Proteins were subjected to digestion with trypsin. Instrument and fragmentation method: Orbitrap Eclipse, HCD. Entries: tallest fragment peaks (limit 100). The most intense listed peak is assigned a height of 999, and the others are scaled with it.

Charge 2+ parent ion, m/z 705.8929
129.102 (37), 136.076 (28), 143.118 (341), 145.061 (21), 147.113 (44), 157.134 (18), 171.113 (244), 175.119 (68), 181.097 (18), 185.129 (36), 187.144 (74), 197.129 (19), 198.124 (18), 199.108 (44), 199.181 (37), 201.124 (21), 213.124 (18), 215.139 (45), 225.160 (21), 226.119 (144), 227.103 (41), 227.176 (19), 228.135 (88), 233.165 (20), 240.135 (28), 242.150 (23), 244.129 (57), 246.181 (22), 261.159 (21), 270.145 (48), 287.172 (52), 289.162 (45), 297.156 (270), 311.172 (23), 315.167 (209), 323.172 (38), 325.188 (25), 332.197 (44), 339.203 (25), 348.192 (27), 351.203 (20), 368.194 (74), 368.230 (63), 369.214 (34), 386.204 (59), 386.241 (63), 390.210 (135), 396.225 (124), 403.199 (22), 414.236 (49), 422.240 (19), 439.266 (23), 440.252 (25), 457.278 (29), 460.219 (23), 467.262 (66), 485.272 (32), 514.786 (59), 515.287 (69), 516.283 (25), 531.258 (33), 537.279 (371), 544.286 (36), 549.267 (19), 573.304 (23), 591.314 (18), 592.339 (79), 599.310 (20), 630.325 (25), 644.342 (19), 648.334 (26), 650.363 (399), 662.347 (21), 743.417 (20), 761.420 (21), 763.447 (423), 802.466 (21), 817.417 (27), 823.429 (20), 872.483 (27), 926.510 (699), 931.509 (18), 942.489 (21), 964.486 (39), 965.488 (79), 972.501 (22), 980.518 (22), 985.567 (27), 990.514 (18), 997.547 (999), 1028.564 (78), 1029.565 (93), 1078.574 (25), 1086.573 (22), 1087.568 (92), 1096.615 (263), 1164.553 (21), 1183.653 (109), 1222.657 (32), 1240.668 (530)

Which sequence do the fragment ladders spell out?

Neutral mass 1409.771 Da (precursor m/z 705.8929, 2+).

y series (read from the C-terminus; start 19.018, water plus a proton):
y1 175.119: +156.101 = R
y2 289.162: +114.043 = N
y3 390.210: +101.048 = T
y4 537.279: +147.069 = F
y5 650.363: +113.084 = L/I
y6 763.447: +113.084 = L/I
y7 926.510: +163.063 = Y
y8 997.547: +71.037 = A
y9 1096.615: +99.068 = V
y10 1183.653: +87.038 = S
y11 1240.668: +57.015 = G
MH+ - last y ion: 170.11 = possibly A + V, or G + L/I (order not shown)

b fragments, read from the N-terminus, starting with one proton (1.007):
b2 171.113: +170.106 = possibly A + V, or G + L/I (order not shown)
b3 228.135: +57.022 = G
b4 315.167: +87.032 = S
b5 414.236: +99.069 = V
b6 485.272: +71.036 = A
b7 648.334: +163.062 = Y
b8 761.420: +113.086 = L/I

Partial sequence: <170.106>GSVAYLLFTNR. L stands for leucine or isoleucine, which have the same mass.

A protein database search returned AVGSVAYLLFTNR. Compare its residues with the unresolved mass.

170.106 = AV (calculated 170.106)
Calculated mass 1409.767 Da; observed 1409.771 Da.

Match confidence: near certain
Interpreted peaks: y1 175.119, y2 289.162, y3 390.210, y4 537.279, y5 650.363, y6 763.447, y7 926.510, y8 997.547, y9 1096.615, y10 1183.653, y11 1240.668, b2 171.113, b3 228.135, b4 315.167, b5 414.236, b6 485.272, b7 648.334, b8 761.420, y8-NH3 980.518, y11-H2O 1222.657, b4-H2O 297.156, b5-H2O 396.225, b6-H2O 467.262, b7-H2O 630.325, a2 143.118, a4 287.172, a5 386.241, a6 457.278, int(GS) 145.061, int(LL-CO) 199.181, int(VGS-H2O) 226.119, int(LL) 227.176, int(LF-CO) 233.165, int(VGS) 244.129, int(LF) 261.159, int(AYL) 348.192, imm Y 136.076
Likely interfering peptide: TILSNQTVDIPENVDITLK/3 at m/z 705.05, with y1 147.113, b2 215.139, y7 802.466, y8 931.509, b9 972.501, y9 1028.564